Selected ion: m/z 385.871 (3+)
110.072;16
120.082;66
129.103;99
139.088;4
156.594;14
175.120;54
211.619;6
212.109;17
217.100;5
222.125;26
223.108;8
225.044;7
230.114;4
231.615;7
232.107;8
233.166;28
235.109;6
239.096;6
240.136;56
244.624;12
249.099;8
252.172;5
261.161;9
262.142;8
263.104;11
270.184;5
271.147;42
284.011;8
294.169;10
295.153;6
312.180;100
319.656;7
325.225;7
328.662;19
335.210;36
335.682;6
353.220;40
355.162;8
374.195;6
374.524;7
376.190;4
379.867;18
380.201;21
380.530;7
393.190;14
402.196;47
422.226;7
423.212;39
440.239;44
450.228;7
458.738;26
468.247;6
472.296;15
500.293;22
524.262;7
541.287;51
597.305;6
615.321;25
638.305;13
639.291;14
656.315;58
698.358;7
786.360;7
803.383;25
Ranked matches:
1. [-17.0265]-QKLFDTQHR 99%
Mods: cyclisation to pyroglutamate on the N-terminus
Calculated mass: 1154.5833 Da
Matched intensity: 83%
Cleavages seen: 7 of 8
From protein: tRNA wybutosine-synthesizing protein 2 homolog (TRMT12, Q53H54)
Position in protein: 40-48
Observed mass: 1154.591 Da
Ions assigned: imm H at 110.072, imm F at 120.082, y2 2+ at 156.594, y1 at 175.120, y3-NH3 2+ at 212.109, b2-H2O at 222.125, b2-NH3 at 223.108, int TQ at 230.114, int LF-CO at 233.166, int FD-CO at 235.109, b2 at 240.136, int LF at 261.161, y4-H2O 2+ at 262.142, int FD at 263.104, y4 2+ at 271.147, y2-H2O at 294.169, y2-NH3 at 295.153, y2 at 312.180, y5-H2O 2+ at 319.656, a3 at 325.225, y5 2+ at 328.662, b3-H2O at 335.210, b3 at 353.220, int LFD at 376.190, prec-H2O 3+ at 379.867, prec-H2O 3+ isotope at 380.201, y6-H2O 2+ at 393.190, y6 2+ at 402.196, y3-H2O at 422.226, y3-NH3 at 423.212, y3 at 440.239, y7-NH3 2+ at 450.228, y7 2+ at 458.738, a4 at 472.296, b4 at 500.293, y4-NH3 at 524.262, y4 at 541.287, b5-H2O at 597.305, b5 at 615.321, y5-H2O at 638.305, y5-NH3 at 639.291, y5 at 656.315, b6-H2O at 698.358, y6-NH3 at 786.360, y6 at 803.383

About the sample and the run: Derived from Homo sapiens. The proteins were cleaved with trypsin. The method of fragmentation was HCD.